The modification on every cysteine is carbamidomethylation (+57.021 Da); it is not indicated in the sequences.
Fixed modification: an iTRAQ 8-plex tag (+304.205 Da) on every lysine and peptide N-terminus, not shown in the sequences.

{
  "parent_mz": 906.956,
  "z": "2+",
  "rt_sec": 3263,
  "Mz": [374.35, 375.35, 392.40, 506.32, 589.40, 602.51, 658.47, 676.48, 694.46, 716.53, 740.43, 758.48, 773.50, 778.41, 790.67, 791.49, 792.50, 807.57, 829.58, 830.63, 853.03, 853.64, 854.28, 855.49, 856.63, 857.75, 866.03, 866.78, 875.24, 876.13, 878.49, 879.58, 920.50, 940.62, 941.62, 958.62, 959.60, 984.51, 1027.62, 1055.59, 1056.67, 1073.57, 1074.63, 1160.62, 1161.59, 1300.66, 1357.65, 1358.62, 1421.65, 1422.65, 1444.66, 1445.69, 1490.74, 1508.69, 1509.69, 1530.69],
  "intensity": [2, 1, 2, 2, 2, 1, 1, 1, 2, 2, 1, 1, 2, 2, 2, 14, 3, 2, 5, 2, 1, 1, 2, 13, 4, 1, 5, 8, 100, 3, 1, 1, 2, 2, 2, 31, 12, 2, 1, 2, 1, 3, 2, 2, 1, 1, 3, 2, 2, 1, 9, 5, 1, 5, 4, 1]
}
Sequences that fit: {"SGGM(+15.99)SN(+0.98)ELNNIISR": "firm, 99%"}
Modified residues: oxidation on M4 and deamidation on N6
Monoisotopic mass: 1811.8990 Da
Matched intensity: 28%
Bond coverage: 4 of 13
From protein: ATP-citrate synthase (Acly, P16638)
Identified fragments: y7 829.58 | y8 958.62 | y9 1073.57 | y10 1160.62 | b6 855.49 | b7 984.51 | y8-H2O 940.62 | y7 M+1 830.63 | b6 M+1 856.63 | y8 M+1 959.60 | y9 M+1 1074.63 | y10 M+1 1161.59

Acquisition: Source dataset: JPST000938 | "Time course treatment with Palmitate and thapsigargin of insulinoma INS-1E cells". The analysed material came from Rattus rattus. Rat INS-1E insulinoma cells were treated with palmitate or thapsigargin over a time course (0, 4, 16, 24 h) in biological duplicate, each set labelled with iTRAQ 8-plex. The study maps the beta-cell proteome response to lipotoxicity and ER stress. Conditions of this sample: material: INS-1E insulinoma cells; strain: INS-1E. Peptides were generated by digestion with trypsin. Fragmentation was carried out by CID, with LTQ Orbitrap Velos as the instrument. Fragment masses are of low resolution, good to about 0.5 m/z.